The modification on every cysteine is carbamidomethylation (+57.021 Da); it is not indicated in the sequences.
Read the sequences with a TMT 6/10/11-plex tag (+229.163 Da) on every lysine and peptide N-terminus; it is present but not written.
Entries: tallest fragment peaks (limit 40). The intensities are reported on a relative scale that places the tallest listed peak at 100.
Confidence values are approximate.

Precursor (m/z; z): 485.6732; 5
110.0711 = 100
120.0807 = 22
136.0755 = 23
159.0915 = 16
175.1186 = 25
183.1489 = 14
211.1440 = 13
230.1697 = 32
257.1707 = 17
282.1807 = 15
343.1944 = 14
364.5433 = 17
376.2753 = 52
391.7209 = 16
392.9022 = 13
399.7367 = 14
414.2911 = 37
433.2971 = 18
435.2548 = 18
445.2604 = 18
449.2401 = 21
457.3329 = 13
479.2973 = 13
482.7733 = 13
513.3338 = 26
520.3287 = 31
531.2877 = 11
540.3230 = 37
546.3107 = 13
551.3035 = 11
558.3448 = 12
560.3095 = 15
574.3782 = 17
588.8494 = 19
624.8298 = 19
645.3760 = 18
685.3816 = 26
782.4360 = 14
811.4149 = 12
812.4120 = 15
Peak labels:
mz,ion
376.2753,y1
513.3338,y2
257.1707,y2(2+)
685.3816,y4
343.1944,y4(2+)
399.7367,y5(2+)
435.2548,y6(2+)
540.3230,y8(2+)
588.8494,y9(2+)
392.9022,y9(3+)
445.2604,b2
558.3448,b3
645.3760,b4
782.4360,b5
391.7209,b5(2+)
560.3095,b8(2+)
624.8298,b9(2+)
449.2401,b10(3+)
482.7733,b7-H2O(2+)
551.3035,b8-H2O(2+)
183.1489,internal PL-CO
211.1440,internal PL
282.1807,internal PLA
110.0711,imm. H
230.1697,tag ion
Leading candidate: SQLSHLSHEPPLAIGDHK (99%)
Monoisotopic mass: 2423.3327 Da | Error: -1.3 ppm | Bond coverage: 12 of 17 | Organism: Mus musculus | Order taken from the database: S1-Q2, L6-H8, P11-L12, G15-D16

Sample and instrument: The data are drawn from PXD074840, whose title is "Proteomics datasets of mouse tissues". Material from Mus musculus was analysed. Experimental condition: strain: C57BL/6N; sex: male and female mixed in TMT set. Digested with trypsin. Tandem mass spectra were obtained on Orbitrap Exploris 240 by means of HCD fragmentation.